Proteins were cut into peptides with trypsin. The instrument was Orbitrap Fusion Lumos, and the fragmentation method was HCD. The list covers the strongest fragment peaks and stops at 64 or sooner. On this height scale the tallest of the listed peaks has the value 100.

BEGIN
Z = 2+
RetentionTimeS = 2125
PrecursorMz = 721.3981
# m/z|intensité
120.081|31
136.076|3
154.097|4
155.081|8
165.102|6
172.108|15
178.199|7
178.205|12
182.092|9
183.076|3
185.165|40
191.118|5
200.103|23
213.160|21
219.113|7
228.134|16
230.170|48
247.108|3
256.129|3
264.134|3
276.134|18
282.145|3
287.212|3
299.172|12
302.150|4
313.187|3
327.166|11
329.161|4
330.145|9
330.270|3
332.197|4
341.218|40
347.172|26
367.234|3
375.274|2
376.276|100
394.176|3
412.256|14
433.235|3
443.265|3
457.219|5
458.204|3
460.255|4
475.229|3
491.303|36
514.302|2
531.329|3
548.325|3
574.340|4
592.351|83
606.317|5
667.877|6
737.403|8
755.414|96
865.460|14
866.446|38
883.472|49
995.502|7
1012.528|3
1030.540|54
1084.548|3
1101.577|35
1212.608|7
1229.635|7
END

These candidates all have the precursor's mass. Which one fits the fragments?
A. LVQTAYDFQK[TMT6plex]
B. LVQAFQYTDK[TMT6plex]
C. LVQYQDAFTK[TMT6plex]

B

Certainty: near certain
What each peak is: imm. F at 120.081, imm. Y at 136.076, internal QA-CO at 172.108, a2 at 185.165, internal AF-CO at 191.118, internal QA at 200.103, b2 at 213.160, internal AF at 219.113, internal VQ at 228.134, intact tag at 230.170, internal FQ at 276.134, internal VQA at 299.172, b3 at 341.218, internal QAF at 347.172, y1 at 376.276, b4 at 412.256, y5-H2O^2 at 433.235, internal QAFQ at 475.229, y2 at 491.303, y3-H2O at 574.340, y3 at 592.351, y8-H2O^2 at 606.317, y4-H2O at 737.403, y4 at 755.414, y5-H2O at 865.460, y5-NH3 at 866.446, y5 at 883.472, y6-H2O at 1012.528, y6 at 1030.540, y7-NH3 at 1084.548, y7 at 1101.577, y8-NH3 at 1212.608, y8 at 1229.635